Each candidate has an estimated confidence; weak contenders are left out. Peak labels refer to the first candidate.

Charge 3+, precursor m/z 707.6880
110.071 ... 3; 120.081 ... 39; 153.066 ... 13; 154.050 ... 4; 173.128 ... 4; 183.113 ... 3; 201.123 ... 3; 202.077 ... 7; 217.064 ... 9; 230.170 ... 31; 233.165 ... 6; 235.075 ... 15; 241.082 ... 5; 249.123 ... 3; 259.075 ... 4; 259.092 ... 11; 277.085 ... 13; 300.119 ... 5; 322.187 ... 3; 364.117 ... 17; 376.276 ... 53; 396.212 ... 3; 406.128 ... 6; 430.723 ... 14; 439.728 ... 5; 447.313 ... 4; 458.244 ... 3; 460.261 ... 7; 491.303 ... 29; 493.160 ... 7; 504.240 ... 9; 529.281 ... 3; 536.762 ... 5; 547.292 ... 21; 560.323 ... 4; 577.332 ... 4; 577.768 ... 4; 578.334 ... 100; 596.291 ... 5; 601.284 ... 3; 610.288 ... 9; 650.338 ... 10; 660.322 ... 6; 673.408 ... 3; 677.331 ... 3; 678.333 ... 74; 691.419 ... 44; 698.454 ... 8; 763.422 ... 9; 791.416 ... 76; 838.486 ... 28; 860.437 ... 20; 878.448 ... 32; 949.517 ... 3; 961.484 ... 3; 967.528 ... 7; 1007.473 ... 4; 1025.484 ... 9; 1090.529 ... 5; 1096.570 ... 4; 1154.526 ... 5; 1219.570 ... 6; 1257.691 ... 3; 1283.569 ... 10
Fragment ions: 578.33 -> y3, 791.42 -> b5, 678.33 -> b4, 376.28 -> y1, 691.42 -> y4, 120.08 -> immonium F, 878.45 -> b6, 230.17 -> cleaved tag, 491.30 -> y2, 838.49 -> y5, 547.29 -> b3, 860.44 -> b6-H2O, 364.12 -> SM(+15.99)E internal, 235.08 -> SM(+15.99) internal, 277.09 -> M(+15.99)E internal, 259.09 -> EE internal, 650.34 -> a4, 1283.57 -> b9, 763.42 -> a5, 1025.48 -> b7, 217.06 -> SM(+15.99)-H2O internal, 967.53 -> y6, 460.26 -> b2, 493.16 -> SM(+15.99)EE internal, 1219.57 -> b9-CH4SO, 406.13 -> M(+15.99)EE internal, 660.32 -> b4-H2O, 241.08 -> EE-H2O internal, 1154.53 -> b8, 1090.53 -> b8-CH4SO, 1007.47 -> b7-H2O, 259.08 -> M(+15.99)E-H2O internal, 173.13 -> IS-CO internal, 560.32 -> y3-H2O, 1096.57 -> y7, 201.12 -> IS internal, 949.52 -> y6-H2O, 961.48 -> b7-CH4SO, 529.28 -> b3-H2O, 673.41 -> y4-H2O, 183.11 -> IS-H2O internal
Interpretation: (+229.16)-TESMISM(+15.99)EEFLSDK(+229.16) - 99%
Monoisotopic mass: 2120.0423 Da; Intensity explained: 86%; Cleavages seen: 12 of 13; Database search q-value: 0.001; Source protein: AsnC family transcriptional regulator (EU348_15220, A0A411DQ01); Observed mass: 2120.042 Da; Order not shown by the fragments: T1-E2

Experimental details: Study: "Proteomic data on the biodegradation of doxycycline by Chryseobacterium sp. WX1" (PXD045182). The sample derives from Chryseobacterium sp. P567. Conditions of this sample: strain: WX1; material: cells; time: 24 h; medium: doxycycline degradation medium. The digesting enzyme was trypsin. The instrument in this experiment was Orbitrap Exploris 480; ions were fragmented by HCD.